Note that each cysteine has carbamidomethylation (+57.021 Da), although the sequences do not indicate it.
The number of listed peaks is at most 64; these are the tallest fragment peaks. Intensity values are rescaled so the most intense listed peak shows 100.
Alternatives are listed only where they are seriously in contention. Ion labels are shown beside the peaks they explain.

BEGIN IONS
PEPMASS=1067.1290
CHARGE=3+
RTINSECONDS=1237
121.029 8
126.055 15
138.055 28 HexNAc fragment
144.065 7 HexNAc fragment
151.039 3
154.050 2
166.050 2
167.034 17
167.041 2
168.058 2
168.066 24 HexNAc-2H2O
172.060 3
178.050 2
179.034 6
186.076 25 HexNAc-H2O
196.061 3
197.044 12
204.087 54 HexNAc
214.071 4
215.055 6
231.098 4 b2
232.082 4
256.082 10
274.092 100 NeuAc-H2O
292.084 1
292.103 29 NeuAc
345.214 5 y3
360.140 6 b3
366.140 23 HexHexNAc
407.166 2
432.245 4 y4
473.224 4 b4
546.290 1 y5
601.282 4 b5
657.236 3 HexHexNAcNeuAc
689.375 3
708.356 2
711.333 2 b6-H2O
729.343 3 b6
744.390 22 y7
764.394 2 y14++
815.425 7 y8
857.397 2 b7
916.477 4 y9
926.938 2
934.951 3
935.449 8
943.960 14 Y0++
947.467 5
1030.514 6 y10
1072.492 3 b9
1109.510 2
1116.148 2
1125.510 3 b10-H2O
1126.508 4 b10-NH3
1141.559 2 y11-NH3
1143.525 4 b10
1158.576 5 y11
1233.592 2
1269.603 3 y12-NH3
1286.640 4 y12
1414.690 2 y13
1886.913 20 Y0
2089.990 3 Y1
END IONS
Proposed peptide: TEELQQQNTAPTNSPTK, carrying O-linked sugar of composition HexNAc2Hex2NeuAc2 (+1312.455 Da) at an undetermined site [highly likely]

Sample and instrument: Proteins were cut into peptides with trypsin. Instrument for these spectra: Q Exactive HF-X.